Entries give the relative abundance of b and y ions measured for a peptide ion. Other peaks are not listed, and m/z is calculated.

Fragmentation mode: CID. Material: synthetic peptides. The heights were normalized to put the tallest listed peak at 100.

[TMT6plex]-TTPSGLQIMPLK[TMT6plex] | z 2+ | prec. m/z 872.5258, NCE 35
```text
331.218; 11 (b1),
376.276; 36 (y1),
432.266; 24 (b2),
489.360; 5 (y2),
586.413; 100 (y3),
608.370; 2 (y9++),
616.350; 6 (b4),
656.897; 4 (y10++),
673.372; 13 (b5),
707.420; 3 (y11++),
717.453; 53 (y4),
786.456; 17 (b6),
830.537; 21 (y5),
914.514; 35 (b7),
958.596; 15 (y6),
1027.599; 45 (b8),
1071.680; 5 (y7),
1128.701; 9 (y8),
1158.639; 64 (b9),
1215.733; 6 (y9),
1255.692; 1 (b10),
1312.786; 46 (y10),
1368.776; 12 (b11),
1413.834; 9 (y11)
```

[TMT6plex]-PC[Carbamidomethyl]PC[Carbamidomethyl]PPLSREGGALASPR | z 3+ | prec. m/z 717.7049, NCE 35
```text
272.172; 8 (y2),
327.223; 4 (b1),
359.204; 6 (y3),
430.241; 8 (y4),
487.254; 53 (b2),
507.278; 4 (y10++),
543.325; 8 (y5),
550.794; 9 (y11++),
584.306; 4 (b3),
607.336; 6 (y12++),
614.362; 9 (y6),
647.833; 32 (b9++),
655.862; 8 (y13++),
671.383; 17 (y7),
704.389; 32 (y14++),
728.405; 36 (y8),
740.866; 4 (b11++),
744.337; 66 (b4),
769.376; 8 (b12++),
784.404; 8 (y15++),
804.895; 45 (b13++),
832.930; 100 (y16++),
841.390; 6 (b5),
857.448; 36 (y9),
861.437; 62 (b14++),
896.955; 68 (b15++),
912.946; 28 (y17++),
938.443; 4 (b6),
940.471; 79 (b16++),
988.998; 64 (b17++),
1013.549; 4 (y10),
1051.527; 13 (b7),
1138.559; 6 (b8),
1294.660; 6 (b9)
```

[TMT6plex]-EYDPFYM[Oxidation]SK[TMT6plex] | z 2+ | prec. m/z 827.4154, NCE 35
```text
359.213; 5 (b1),
376.276; 2 (y1),
463.308; 3 (y2),
522.276; 4 (b2),
610.343; 2 (y3),
637.303; 100 (b3),
773.406; 2 (y4),
881.424; 2 (b5),
1017.528; 54 (y6),
1044.488; 4 (b6),
1132.555; 3 (y7),
1295.618; 2 (y8)
```

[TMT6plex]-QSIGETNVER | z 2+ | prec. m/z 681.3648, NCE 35
```text
304.162; 4 (y2),
358.229; 46 (b1),
402.696; 1 (y7++),
403.230; 4 (y3),
445.261; 38 (b2),
517.273; 7 (y4),
558.345; 42 (b3),
615.366; 19 (b4),
618.321; 76 (y5),
744.409; 78 (b5),
747.363; 8 (y6),
804.385; 70 (y7),
845.457; 20 (b6),
917.469; 32 (y8),
959.500; 46 (b7),
1004.501; 100 (y9),
1058.568; 32 (b8),
1187.611; 74 (b9)
```

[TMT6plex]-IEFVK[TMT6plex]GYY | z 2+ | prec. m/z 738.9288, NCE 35
```text
343.254; 43 (b1),
345.145; 4 (y2),
380.216; 2 (y4++),
429.750; 1 (y5++),
472.297; 62 (b2),
538.349; 94 (b5++),
566.860; 76 (b6++),
567.805; 100 (y7++),
619.365; 29 (b3),
718.434; 32 (b4),
759.424; 26 (y4),
858.492; 14 (y5),
1005.561; 24 (y6),
1134.603; 29 (y7)
```

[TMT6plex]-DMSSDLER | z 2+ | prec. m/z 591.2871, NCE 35
```text
175.119; 7 (y1),
345.197; 11 (b1),
417.246; 65 (y3),
476.238; 5 (b2),
532.273; 1 (y4),
563.270; 4 (b3),
619.305; 2 (y5),
650.302; 4 (b4),
706.337; 4 (y6),
765.329; 100 (b5),
837.377; 14 (y7),
878.413; 16 (b6),
1007.455; 25 (b7)
```